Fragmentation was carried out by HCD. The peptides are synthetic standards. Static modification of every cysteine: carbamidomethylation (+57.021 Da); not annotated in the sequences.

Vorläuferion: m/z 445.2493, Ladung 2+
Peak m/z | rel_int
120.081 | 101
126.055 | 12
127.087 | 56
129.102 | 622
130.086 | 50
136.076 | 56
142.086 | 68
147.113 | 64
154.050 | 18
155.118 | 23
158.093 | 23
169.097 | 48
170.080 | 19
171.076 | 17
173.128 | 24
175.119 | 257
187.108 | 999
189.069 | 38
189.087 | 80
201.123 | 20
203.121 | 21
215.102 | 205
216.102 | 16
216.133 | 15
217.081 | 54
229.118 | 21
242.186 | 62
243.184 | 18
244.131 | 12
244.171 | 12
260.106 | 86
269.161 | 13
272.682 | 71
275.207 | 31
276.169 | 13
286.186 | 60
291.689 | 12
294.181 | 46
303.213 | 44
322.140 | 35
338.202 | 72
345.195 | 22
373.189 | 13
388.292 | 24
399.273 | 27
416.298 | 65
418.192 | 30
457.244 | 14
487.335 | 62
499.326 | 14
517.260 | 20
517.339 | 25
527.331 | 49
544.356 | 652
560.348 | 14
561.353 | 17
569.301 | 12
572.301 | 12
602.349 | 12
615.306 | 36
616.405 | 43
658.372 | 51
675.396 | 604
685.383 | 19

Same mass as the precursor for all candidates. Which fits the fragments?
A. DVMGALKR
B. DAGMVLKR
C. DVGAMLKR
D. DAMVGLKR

The peptide is DVMGALKR (A). b and y ion matches: 10 for A, 3 for B, 6 for C and 3 for D.

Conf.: firm
Fragment ions: 175.119 [y1], 303.213 [y2], 416.298 [y3], 487.335 [y4], 244.171 [y4++], 544.356 [y5], 272.682 [y5++], 675.396 [y6], 338.202 [y6++], 215.102 [b2], 158.093 [y1-NH3], 286.186 [y2-NH3], 399.273 [y3-NH3], 527.331 [y5-NH3], 658.372 [y6-NH3], 187.108 [a2], 189.069 [internal-MG], 242.186 [internal-LK], 260.106 [internal-MGA], 373.189 [internal-MGAL]